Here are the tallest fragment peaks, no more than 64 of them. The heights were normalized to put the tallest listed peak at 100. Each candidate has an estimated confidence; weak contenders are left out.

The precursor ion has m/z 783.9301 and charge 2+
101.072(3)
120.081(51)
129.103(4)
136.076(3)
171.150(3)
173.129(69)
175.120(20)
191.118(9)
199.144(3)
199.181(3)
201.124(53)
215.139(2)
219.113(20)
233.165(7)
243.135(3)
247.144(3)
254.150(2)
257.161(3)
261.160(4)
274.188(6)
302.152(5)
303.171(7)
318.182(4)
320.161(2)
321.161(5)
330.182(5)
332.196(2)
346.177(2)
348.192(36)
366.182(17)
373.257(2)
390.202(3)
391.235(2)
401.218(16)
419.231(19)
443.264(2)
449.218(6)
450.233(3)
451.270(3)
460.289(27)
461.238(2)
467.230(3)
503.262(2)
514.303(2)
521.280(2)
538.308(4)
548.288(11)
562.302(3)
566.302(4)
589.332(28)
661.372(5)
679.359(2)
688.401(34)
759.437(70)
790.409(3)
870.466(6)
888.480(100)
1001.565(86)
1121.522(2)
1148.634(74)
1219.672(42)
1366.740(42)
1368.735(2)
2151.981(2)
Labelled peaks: 120.081 [immonium F], 171.150 [internal VV-CO], 173.129 [a2], 175.120 [y1], 191.118 [internal FA-CO], 199.144 [internal VV], 201.124 [b2], 215.139 [internal LE-CO], 219.113 [internal FA], 233.165 [internal FL-CO], 243.135 [internal LE], 247.144 [internal VF], 257.161 [y2-NH3], 261.160 [internal FL], 274.188 [y2], 318.182 [internal VFA], 330.182 [b3-H2O], 332.196 [internal AFL], 348.192 [b3], 366.182 [internal FAF], 373.257 [y3], 390.202 [internal FLE], 391.235 [a4], 401.218 [b4-H2O], 419.231 [b4], 443.264 [y4-NH3], 460.289 [y4], 461.238 [internal AFLE], 538.308 [a5], 548.288 [b5-H2O], 566.302 [b5], 589.332 [y5], 661.372 [b6-H2O], 688.401 [y6], 759.437 [y7], 790.409 [b7-H2O], 870.466 [y8-H2O], 888.480 [y8], 1001.565 [y9], 1148.634 [y10], 1219.672 [y11], 1366.740 [y12]
Leading candidate: TVFAFLEAVESVVR, 0.99
Modified residues: none
Formula: C73H115N17O21
Cleavages seen: 12 of 13
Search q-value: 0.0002
Protein match: Vesicle-associated membrane protein, putative (Tb05.6E7.260, Q57UB0)
Position in protein: 79-92
Observed mass: 1565.846 Da
Residues the ladder does not order: T1-V2

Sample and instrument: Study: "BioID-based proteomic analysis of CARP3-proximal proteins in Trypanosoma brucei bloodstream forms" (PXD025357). Origin (species): Trypanosoma brucei. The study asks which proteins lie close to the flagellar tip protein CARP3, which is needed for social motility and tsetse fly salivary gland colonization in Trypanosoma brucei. The sample: material: cells; time: bloodstream form. Proteolytic enzyme: trypsin. Mass spectrometer: Q Exactive. Peaks come from MaxQuant's processed lists, in which most multiply charged fragments are given as 1+.